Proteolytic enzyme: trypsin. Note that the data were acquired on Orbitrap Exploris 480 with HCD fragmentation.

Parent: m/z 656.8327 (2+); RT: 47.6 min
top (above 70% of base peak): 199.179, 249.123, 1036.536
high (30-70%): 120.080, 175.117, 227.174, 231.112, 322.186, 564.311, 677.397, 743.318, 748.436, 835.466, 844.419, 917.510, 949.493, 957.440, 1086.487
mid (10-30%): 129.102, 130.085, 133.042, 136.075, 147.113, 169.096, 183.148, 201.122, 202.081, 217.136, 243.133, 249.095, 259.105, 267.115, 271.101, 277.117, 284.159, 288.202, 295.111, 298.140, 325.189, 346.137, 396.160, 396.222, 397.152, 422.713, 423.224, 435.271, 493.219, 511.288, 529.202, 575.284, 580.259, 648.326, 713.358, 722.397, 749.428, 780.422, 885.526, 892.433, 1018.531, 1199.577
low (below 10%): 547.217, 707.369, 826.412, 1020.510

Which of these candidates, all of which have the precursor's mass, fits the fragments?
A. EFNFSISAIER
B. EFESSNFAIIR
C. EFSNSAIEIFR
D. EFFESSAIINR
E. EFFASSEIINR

Choose C, EFSNSAIEIFR.

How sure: 0.99
Assigned peaks: 120.080: F immonium | 175.117: y1 | 202.081: internal SN | 243.133: internal IE | 249.123: a2 | 259.105: b2-H2O | 277.117: b2 | 322.186: y2 | 346.137: b3-H2O | 435.271: y3 | 547.217: b5-H2O | 564.311: y4 | 648.326: parent-NH3^2+ | 677.397: y5 | 748.436: y6 | 835.466: y7 | 949.493: y8 | 1018.531: y9-H2O | 1036.536: y9